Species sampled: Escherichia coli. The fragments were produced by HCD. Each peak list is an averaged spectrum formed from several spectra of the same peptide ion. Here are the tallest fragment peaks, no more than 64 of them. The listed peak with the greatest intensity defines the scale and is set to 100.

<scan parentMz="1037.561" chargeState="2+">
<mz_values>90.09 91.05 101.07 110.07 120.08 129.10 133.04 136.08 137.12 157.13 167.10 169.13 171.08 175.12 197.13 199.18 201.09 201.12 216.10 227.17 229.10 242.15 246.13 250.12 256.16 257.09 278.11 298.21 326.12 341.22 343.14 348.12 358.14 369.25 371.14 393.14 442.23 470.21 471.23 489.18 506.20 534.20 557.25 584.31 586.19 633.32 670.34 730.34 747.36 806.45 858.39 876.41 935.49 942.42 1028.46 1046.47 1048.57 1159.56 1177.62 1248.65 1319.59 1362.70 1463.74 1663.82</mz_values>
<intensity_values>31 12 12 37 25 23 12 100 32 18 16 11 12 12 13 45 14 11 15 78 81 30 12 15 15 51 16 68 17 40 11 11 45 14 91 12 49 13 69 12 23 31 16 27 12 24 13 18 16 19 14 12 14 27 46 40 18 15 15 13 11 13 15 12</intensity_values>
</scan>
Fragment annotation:
  227.17 b2+
  298.21 b3+
  442.23 y4+
  199.18 a2+
  242.15 y2+
  806.45 y7+
  1048.57 y9+
  557.25 y5+
  1463.74 y13+
  1177.62 y10+
  256.16 internal-ALA
  369.25 internal-LALA
  935.49 y8+
  670.34 y6+
  1248.65 y11+
  1362.70 y12+
  1663.82 y15+
Peptide: ILALAETNAELEK[+8.0142]LDAEGR[+10.0083] (0.99)
Chemical formula: C76[13C]12H150N18[15N]6O32 | Calculated monoisotopic mass: 2073.1073 Da | Share of listed intensity explained: 27% | Backbone bonds with an ion: 14 of 18 | Organism: Escherichia coli | Stretches of unproven order: A5-E6, A16-E17, G18-R19